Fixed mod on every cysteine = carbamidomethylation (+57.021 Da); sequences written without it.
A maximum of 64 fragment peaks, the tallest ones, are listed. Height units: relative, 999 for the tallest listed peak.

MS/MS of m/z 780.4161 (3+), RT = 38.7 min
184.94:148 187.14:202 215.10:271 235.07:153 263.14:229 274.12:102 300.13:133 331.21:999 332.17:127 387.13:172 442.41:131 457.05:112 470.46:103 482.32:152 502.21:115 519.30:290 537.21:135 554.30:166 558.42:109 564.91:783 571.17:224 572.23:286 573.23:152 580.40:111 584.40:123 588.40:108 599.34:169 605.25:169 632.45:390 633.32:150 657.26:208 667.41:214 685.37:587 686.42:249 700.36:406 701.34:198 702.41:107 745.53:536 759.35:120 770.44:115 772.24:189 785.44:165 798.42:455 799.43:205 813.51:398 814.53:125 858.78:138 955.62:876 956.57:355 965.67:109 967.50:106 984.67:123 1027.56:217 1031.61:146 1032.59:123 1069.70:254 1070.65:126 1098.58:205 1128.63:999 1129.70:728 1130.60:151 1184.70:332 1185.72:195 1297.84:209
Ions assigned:
ion	m/z
y3	331.21
y6	685.37
y10	1031.61
y11	1128.63
y11 2+	564.91
b2	215.10
b4	442.41
b5	571.17
b6	700.36
b7	813.51
b9	1027.56
b10	1098.58
y6-H2O	667.41
b5-NH3	554.30
a2	187.14
a7	785.44
y6 13C	686.42
b6 13C	701.34
b7 13C	814.53
y11 13C	1129.70
Assignment: TLVQEEIVDAIPSDSGQLIPSK (very high)
Formula: C102H171N25O37; Calculated mass: 2338.2268 Da; Mass error: -0.1 ppm; Share of listed intensity explained: 46%; Backbone bonds with an ion: 11 of 21; Precursor neutral mass: 2338.226 Da

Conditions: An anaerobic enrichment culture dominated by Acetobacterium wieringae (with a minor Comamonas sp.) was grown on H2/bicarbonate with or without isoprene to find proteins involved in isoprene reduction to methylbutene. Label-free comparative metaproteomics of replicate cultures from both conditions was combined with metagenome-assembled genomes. Conditions of this sample: organism: enrichment culture (Acetobacterium wieringae and Comamonas sp.); material: cells; medium: H2/bicarbonate minimal medium; treatment: isoprene; time: 10 days. Digest: trypsin. Peptides were fragmented with HCD and the spectra were recorded on Orbitrap Fusion Lumos. Low-resolution MS/MS; allow 0.5 m/z on fragment masses.